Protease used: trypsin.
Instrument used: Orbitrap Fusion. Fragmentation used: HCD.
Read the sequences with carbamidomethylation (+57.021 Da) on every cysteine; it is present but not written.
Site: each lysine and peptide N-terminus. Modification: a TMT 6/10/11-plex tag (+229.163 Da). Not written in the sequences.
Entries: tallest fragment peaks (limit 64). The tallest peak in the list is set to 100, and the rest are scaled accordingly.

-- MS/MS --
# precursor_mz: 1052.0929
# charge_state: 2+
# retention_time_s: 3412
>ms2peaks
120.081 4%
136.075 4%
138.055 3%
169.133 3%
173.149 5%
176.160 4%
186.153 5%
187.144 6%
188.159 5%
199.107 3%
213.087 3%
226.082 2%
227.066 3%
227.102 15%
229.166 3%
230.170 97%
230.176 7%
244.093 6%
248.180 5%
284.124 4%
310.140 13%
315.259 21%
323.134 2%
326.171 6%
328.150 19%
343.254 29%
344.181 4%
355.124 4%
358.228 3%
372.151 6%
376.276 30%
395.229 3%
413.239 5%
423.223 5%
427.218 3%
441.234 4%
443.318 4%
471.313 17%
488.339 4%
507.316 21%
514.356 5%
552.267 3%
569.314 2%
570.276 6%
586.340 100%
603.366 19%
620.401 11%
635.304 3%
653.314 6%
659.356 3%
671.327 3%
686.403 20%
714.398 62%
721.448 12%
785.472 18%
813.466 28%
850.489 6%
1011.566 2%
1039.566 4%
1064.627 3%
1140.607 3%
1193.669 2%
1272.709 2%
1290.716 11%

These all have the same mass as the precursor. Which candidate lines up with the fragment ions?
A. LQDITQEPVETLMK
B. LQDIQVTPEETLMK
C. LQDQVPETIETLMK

C
The b and y ion matches total 8 for A, 8 for B and 15 for C.

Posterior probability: 0.99
Peak assignments:
199.11	internal-PE-CO
227.10	internal-PE
230.17	intact tag
244.09	internal-QD
310.14	internal-PET-H2O
315.26	a1
326.17	internal-VPE
328.15	internal-PET
343.25	b1
344.18	internal-ETI
372.15	internal-QDQ
376.28	y1
427.22	internal-VPET
441.23	internal-PETI
443.32	a2
471.31	b2
507.32	y2
569.31	b3-NH3
570.28	internal-PETIE
586.34	b3
620.40	y3
671.33	internal-PETIET
686.40	a4
714.40	b4
721.45	y4
785.47	a5
813.47	b5
850.49	y5
1011.57	a7
1039.57	b7
1064.63	y7
1140.61	b8
1193.67	y8
1272.71	y9-H2O
1290.72	y9